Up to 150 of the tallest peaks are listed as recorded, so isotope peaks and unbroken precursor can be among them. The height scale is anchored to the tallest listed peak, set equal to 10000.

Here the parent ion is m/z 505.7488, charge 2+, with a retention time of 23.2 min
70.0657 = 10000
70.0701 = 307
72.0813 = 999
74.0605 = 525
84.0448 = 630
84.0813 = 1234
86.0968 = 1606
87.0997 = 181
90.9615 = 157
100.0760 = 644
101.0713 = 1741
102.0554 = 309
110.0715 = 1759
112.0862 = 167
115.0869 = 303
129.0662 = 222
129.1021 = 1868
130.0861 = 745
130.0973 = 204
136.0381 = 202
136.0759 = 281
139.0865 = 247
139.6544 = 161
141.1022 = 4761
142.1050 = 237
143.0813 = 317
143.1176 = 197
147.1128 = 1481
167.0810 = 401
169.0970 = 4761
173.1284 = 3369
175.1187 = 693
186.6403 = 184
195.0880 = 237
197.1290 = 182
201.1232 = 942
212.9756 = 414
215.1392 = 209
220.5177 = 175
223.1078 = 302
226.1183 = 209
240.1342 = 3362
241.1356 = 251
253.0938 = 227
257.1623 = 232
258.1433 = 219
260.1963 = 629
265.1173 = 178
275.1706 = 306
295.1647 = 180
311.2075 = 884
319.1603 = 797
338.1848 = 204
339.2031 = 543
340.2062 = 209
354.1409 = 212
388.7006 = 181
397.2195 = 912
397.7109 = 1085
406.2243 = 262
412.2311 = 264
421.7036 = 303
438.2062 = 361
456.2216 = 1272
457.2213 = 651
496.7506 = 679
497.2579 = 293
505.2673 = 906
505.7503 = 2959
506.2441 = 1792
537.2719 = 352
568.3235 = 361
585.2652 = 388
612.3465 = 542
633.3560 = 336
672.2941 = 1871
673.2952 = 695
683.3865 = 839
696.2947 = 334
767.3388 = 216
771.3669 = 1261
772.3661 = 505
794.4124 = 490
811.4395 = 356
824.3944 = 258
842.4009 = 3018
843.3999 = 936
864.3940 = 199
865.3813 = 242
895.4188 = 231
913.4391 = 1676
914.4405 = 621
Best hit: PAAVSEHGDK, confident
Molecular formula: C42H67N13O16
Backbone bonds with an ion: 8 of 9
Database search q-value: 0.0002
Protein: Sodium/potassium-transporting ATPase subunit alpha-1 (ATP1A1, Q08DA1)
Residues: 12-21
Order not fixed by the main ion series: G8-D9
Annotated peaks: y1 +K (147.1128), y3 +GD (319.1603), y4 +H (456.2216), y5 +E (585.2652), y6 +S (672.2941), y7 +V (771.3669), y8 +A (842.4009), y8^2+ (421.7036), y9 +A (913.4391), b2 +PA (169.0970), b3 +A (240.1342), b4 +V (339.2031), b9 (864.3940), y1-18 (129.1021), y1-17 (130.0861), y4-18 (438.2062), y8-18 (824.3944), y9-18 (895.4188), b6-18 (537.2719), a2 (141.1022), a4 (311.2075), p^2+ (505.7503), int AA-28 (115.0869), int AA (143.0813), int HG (195.0880), int AVS (258.1433), int SEH (354.1409), imm P (70.0657), imm V (72.0813), imm E-18 (84.0448), imm K-17 (84.0813), imm E (102.0554), imm H (110.0715), a2 isotope (142.1050), b3 isotope (241.1356), b4 isotope (340.2062), y4 isotope (457.2213), y6 isotope (673.2952), y7 isotope (772.3661), y8 isotope (843.3999), y9 isotope (914.4405)

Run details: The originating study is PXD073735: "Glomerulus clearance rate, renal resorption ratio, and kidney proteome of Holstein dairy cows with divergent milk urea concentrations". Sample origin: Bos taurus. The proteins were cleaved with trypsin. Which instrument? Q Exactive HF.